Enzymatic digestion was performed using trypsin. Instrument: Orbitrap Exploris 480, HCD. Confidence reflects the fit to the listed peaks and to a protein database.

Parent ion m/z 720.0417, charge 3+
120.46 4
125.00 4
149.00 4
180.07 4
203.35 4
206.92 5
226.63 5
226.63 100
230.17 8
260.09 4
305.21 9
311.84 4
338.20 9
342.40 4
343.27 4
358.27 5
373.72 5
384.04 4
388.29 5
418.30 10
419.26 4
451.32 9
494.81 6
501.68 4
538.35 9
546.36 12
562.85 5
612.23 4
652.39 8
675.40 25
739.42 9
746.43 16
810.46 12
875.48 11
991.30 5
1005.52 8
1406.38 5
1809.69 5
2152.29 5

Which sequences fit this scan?
[+304.2071]-LQEAEENTEASNSK[+304.2071] (prob. 99%)

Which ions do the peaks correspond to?
451.32	y1
538.35	y2
652.39	y3
739.42	y4
810.46	y5
418.30	b1
546.36	b2
675.40	b3
746.43	b4
875.48	b5
305.21	intact tag

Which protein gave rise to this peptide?
Myosin, heavy polypeptide 13, skeletal muscle (Myh13, B1AR69), residues 1401 to 1414.

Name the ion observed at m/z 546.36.
mz=546.36; ion=b2; description=the first 2 residues (LQ), charge 1+

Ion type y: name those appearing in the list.
y1, y2, y3, y4 and y5.

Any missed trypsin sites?
No.